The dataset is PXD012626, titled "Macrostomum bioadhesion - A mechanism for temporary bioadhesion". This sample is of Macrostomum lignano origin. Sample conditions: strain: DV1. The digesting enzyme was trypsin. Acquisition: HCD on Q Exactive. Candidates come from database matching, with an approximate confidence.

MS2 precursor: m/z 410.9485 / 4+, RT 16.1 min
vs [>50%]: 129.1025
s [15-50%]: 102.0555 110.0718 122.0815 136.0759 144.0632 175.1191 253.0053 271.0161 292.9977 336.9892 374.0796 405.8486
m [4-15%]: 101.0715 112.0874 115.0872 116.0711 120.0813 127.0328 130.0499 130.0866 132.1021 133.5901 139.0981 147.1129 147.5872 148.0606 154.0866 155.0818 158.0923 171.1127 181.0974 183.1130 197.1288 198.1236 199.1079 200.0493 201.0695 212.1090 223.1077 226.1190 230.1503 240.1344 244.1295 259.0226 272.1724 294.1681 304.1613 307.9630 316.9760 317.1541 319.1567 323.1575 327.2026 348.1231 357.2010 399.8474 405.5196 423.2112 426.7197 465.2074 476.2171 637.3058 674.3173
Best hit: RHEVDKSDPTKPCE
How sure: 99%
Modifications: none; Elemental formula: C67H109N21O25S; Monoisotopic mass: 1639.7624 Da; Precursor error: +1.5 ppm; Explained intensity: 21%; Cleavages seen: 8 of 13; Protein's organism: Macrostomum lignano
Assignments:
mz,ion
102.0555,imm E
110.0718,imm H
112.0874,imm R-NH3
130.0499,y1-H2O
147.5872,b2++
148.0606,y1
212.1090,b3++
294.1681,b2
319.1567,b5++
323.1575,b8+++
348.1231,y3
423.2112,b3
426.7197,b7++
476.2171,y4
637.3058,b5
674.3173,y6